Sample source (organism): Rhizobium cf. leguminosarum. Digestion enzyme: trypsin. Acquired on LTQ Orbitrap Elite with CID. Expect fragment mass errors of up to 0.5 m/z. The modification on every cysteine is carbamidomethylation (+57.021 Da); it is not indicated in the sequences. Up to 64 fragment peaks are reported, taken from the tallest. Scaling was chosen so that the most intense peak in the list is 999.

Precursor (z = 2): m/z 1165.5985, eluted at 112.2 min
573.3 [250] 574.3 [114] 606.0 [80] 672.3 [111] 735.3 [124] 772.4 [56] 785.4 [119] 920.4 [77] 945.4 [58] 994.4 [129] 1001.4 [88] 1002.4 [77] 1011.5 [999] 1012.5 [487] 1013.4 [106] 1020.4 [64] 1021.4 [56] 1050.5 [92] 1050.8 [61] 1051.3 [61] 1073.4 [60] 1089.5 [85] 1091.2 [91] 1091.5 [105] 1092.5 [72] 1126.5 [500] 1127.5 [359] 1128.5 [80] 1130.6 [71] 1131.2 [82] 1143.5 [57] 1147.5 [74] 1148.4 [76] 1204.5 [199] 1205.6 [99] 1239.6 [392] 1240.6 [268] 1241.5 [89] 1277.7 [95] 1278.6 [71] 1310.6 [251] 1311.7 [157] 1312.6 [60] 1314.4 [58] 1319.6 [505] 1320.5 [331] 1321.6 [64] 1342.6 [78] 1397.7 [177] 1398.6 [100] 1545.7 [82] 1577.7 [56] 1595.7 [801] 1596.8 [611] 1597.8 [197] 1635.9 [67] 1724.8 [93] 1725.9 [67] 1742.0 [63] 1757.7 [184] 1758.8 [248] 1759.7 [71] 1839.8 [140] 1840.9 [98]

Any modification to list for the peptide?
No reportable modification.

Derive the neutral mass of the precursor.
In daltons, 2329.182, from (m/z − 1.00728) × 2.

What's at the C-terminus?
R = arginine.

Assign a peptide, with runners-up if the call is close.
VMLFDEPTSALDPELVGEVLR, probability 99%

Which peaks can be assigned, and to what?
m/z 573.3: y5
m/z 574.3: y5 M+1
m/z 672.3: y6
m/z 735.3: b6
m/z 785.4: y7
m/z 920.4: y17++
m/z 1011.5: y9
m/z 1012.5: y9 M+1
m/z 1020.4: b9
m/z 1050.5: y19++
m/z 1073.4: b10-H2O
m/z 1091.5: b10
m/z 1092.5: b10 M+1
m/z 1126.5: y10
m/z 1127.5: y10 M+1
m/z 1204.5: b11
m/z 1205.6: b11 M+1
m/z 1239.6: y11
m/z 1240.6: y11 M+1
m/z 1310.6: y12
m/z 1311.7: y12 M+1
m/z 1319.6: b12
m/z 1320.5: b12 M+1
m/z 1397.7: y13
m/z 1398.6: y13 M+1
m/z 1545.7: b14
m/z 1577.7: y15-H2O
m/z 1595.7: y15
m/z 1596.8: y15 M+1
m/z 1724.8: y16
m/z 1725.9: y16 M+1
m/z 1757.7: b16
m/z 1758.8: b16 M+1
m/z 1839.8: y17
m/z 1840.9: y17 M+1